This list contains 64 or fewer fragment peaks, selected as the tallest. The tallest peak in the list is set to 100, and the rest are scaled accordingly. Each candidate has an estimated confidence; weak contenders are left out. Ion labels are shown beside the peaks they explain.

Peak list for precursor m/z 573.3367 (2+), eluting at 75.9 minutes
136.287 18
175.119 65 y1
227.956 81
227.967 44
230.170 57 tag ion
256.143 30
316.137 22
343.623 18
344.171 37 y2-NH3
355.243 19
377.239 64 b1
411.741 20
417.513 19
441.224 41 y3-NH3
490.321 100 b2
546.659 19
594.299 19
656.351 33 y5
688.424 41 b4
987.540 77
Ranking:
1. [+229.1629]-FLPTPWR, fairly confident
Monoisotopic mass: 1144.6596 Da
Share of listed intensity explained: 53%
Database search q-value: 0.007
Order taken from the database: P3-T4, P5-W6

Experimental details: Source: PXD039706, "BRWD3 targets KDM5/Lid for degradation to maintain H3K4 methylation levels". Sample organism: Drosophila melanogaster. The sample: material: embryos; time: 18-24 h after egg laying; extract: anti-HA immunoprecipitation; mixed conditions: BRWD3-HA IP and Oregon-R control IP, 3 replicates each. The peptides result from digestion with trypsin. Instrument: Orbitrap Fusion; fragmentation: HCD.